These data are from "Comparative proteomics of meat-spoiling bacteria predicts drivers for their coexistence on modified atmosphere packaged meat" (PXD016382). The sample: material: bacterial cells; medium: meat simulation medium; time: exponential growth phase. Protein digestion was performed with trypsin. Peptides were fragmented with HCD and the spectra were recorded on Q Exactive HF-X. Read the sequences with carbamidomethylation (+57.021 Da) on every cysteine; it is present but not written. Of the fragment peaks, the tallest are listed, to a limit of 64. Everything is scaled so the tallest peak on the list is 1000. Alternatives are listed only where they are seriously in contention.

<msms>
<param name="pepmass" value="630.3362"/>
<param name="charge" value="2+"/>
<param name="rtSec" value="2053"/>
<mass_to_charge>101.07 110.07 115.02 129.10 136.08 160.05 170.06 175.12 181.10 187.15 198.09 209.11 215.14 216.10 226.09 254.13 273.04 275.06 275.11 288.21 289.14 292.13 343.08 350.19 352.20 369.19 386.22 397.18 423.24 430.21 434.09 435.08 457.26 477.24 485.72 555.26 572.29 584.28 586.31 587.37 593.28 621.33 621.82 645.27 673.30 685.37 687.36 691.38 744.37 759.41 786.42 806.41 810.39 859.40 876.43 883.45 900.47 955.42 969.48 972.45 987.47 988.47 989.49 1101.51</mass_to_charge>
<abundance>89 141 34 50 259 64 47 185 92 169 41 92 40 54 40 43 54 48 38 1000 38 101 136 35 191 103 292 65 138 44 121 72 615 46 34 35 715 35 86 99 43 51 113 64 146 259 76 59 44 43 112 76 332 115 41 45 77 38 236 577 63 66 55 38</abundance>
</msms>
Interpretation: NRTEGDALDLR
Match confidence: strong, 90%
Modifications: none; Chemical formula: C50H86N18O20; Explained intensity: 26%; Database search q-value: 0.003; Protein: L-lactate dehydrogenase (ldhL, A0A2X0QLU9); Protein positions: 42-52; Residues whose order the peaks leave open: N1-E4, G5-D6, A7-D9
Annotated peaks: 175.12 [y_1], 254.13 [b_2-17], 288.21 [y_2], 621.33 [precursor-18^2], 621.82 [precursor-17^2], 673.30 [b_6], 759.41 [y_7], 955.42 [b_9-17], 972.45 [b_9]